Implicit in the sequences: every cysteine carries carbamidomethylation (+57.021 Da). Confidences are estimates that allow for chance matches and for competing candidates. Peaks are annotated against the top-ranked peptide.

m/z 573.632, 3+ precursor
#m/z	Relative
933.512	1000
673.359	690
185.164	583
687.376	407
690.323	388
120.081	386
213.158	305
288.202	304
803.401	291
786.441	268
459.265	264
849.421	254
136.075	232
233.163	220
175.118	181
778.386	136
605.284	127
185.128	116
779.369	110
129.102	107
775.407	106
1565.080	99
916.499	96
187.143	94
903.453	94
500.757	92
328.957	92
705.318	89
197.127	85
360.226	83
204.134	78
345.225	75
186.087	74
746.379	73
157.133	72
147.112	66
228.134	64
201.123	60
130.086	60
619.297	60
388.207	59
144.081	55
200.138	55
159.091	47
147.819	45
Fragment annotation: {"y(1)": 175.118, "y(2)": 288.202, "y(3)": 345.225, "y(4)": 459.265, "y(6)": 687.376, "b(6)": 690.323, "b(7)": 803.401, "a(7)": 775.407, "imm Y": 136.075}
Candidate: YDRPSALTQLDNGLR (0.99)
Modifications: none; Molecular formula: C73H119N23O25; Intensity explained: 27%; Protein match: Uncharacterized protein (GSPATT00025185001, A0EAY4); Species: Paramecium tetraurelia; Neutral mass: 1717.874 Da; Residues the ladder does not order: Y1-A6, T8-Q9, L10-D11

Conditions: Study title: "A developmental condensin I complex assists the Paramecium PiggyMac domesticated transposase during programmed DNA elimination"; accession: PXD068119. The biological source of the sample is Paramecium tetraurelia. Proteins were cut into peptides with trypsin. Instrument used: timsTOF Pro 2.